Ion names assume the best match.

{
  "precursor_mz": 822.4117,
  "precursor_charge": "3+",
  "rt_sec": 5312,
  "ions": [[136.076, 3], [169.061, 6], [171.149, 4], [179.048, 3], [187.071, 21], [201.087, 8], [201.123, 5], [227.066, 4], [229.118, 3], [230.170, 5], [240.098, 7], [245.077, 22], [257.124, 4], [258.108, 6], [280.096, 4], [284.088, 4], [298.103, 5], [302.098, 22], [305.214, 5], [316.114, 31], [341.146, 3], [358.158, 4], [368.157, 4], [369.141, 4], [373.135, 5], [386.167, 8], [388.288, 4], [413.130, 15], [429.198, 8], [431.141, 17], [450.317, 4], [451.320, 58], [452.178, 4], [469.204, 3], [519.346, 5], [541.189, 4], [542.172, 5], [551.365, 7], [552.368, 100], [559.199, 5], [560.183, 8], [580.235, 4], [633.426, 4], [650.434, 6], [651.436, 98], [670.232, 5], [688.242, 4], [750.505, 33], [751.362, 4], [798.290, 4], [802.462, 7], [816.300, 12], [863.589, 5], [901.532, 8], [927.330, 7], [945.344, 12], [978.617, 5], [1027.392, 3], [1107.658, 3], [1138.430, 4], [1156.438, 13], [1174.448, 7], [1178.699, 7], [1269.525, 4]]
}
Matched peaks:
b2-H2O	169.061
b2	187.071
int AE	201.087
int VT	201.123
int ED-H2O	227.066
int DL	229.118
int EQ-H2O	240.098
int ED	245.077
int QQ	257.124
int EQ	258.108
int GED-H2O	284.088
b3-H2O	298.103
int GED	302.098
cleaved tag	305.214
b3	316.114
int EDL	358.158
int EQQ-H2O	368.157
int DEQ	373.135
int EQQ	386.167
b4-H2O	413.130
int IAED	429.198
b4	431.141
y1	451.320
b5-H2O	542.172
y2	552.368
b5	560.183
y3-H2O	633.426
y3	651.436
b6-H2O	670.232
b6	688.242
y4	750.505
b7-H2O	798.290
b7	816.300
y5	863.589
b8-H2O	927.330
b8	945.344
y6	978.617
y7	1107.658
b10-H2O	1156.438
b10	1174.448
y8	1178.699
b11-H2O	1269.525
Peptide: (ac)-SGEDEQQEQTIAEDLVVTK(tmtpro)
Estimated confidence: 0.99
Molecular formula: C97[13C]7H170N24[15N]2O42
Explained intensity: 86%
Neutral mass: 2464.213 Da

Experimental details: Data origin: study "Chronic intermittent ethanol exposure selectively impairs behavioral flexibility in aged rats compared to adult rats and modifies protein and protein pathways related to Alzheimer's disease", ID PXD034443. The sample was prepared from Rattus norvegicus. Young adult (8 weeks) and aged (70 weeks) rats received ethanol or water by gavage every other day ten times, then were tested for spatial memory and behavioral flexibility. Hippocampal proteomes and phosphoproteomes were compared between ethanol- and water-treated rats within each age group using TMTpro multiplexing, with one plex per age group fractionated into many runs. Experimental condition: material: hippocampus; time: aged (70 weeks old at start); tmt mix: ethanol gavage and water gavage rats; fraction: 2. Protease for the digest: trypsin. MS/MS acquired on Q Exactive HF.